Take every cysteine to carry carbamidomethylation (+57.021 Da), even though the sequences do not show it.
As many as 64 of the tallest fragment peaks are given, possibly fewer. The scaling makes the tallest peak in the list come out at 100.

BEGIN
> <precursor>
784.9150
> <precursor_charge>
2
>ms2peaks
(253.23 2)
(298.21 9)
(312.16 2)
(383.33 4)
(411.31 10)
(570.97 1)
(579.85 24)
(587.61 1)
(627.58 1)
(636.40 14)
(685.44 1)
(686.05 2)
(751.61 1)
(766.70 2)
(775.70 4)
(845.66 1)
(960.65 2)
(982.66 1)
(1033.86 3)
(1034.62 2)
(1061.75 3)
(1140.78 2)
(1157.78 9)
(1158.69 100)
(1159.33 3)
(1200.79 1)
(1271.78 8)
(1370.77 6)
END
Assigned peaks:
1061.75 y9
1158.69 y10 +P
579.85 y10 2+
1271.78 y11 +I
636.40 y11 2+
1370.77 y12 +V
298.21 b3 +VVV
411.31 b4 +I
982.66 b9
1200.79 b11 +SM
383.33 a4
Call: VVVIPTDEESMIAR(+10) (confident)
Matched intensity: 82%
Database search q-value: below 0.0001
Source protein: Acetate kinase (ackA, A6QHP5)
Measured neutral mass: 1567.815 Da
Order not shown by the fragments: T6-E9, S10-M11, I12-R14

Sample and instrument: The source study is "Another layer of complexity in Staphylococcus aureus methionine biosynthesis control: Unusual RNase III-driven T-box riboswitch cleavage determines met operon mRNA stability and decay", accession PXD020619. Derived from Staphylococcus aureus subsp. aureus str. Newman. The sample: strain: Newman; material: cells; medium: chemically defined medium without methionine; treatment: methionine addition after methionine deprivation; dose: 10 mM methionine. Protein digestion was performed with trypsin. Fragment masses are of low resolution, good to about 0.5 m/z.